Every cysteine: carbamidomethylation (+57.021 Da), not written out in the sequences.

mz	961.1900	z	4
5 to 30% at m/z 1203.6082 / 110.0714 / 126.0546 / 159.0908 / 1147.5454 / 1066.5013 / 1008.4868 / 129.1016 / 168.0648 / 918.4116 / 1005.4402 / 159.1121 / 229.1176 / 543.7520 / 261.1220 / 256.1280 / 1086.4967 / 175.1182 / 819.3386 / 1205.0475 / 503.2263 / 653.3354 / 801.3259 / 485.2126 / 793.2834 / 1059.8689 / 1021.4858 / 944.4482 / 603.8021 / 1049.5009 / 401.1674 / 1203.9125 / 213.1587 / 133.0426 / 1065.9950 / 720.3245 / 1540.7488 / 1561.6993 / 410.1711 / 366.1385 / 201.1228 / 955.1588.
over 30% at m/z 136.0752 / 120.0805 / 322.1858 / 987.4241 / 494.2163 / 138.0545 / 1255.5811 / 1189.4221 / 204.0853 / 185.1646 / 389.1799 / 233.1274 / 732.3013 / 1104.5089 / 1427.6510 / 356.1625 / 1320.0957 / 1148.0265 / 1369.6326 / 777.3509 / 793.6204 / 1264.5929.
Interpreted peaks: 175.1182: y1; 322.1858: y2; 720.3245: y6; 777.3509: y7; 389.1799: y7 2+; 1049.5009: y10; 1264.5929: y12; 1427.6510: y13; 1540.7488: y14; 944.4482: y17 2+; 1008.4868: y18 2+; 1065.9950: y19 2+; 1147.5454: y20 2+; 1205.0475: y21 2+; 1255.5811: y22 2+; 1320.0957: y23 2+; 1369.6326: y24 2+; 732.3013: b6; 819.3386: b7; 410.1711: b7 2+; 918.4116: b8; 1005.4402: b9; 503.2263: b9 2+; 1104.5089: b10; 1561.6993: b28 2+; 801.3259: b7-H2O; 401.1674: b7-H2O 2+; 987.4241: b9-H2O; 494.2163: b9-H2O 2+; 1086.4967: b10-H2O; 543.7520: b10-H2O 2+; 201.1228: int VE-CO; 229.1176: int VE; 110.0714: imm(H); 120.0805: imm(F); 136.0752: imm(Y); 159.0908: imm(W); 1066.5013: y19 2+ isotope
Putative peptide: HWGSTYSVSVVETDYDQYALLYSQGSKGPGEDFR (confidence 90%)
Formula: C172H245N43O58
Monoisotopic mass: 3840.7544 Da
Matched intensity: 64%
Bond coverage: 20 of 33
Source protein: Prostaglandin-H2 D-isomerase (PTGDS, P41222)
Residues: 111-144
Organism: Homo sapiens
Measured neutral mass: 3840.731 Da
Order not fixed by the main ion series: H1-Y6, Y18-L20, S23-Q24, G25-K27, P29-D32

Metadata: In terms of species, the sample is from Homo sapiens. Sample details: material: urine; clinical group: healthy; extract: protein fraction (ultrafiltration retentate, digested); fraction: fraction 7-9; method: LC-MS/MS, Q Exactive. The fragmentation method was HCD.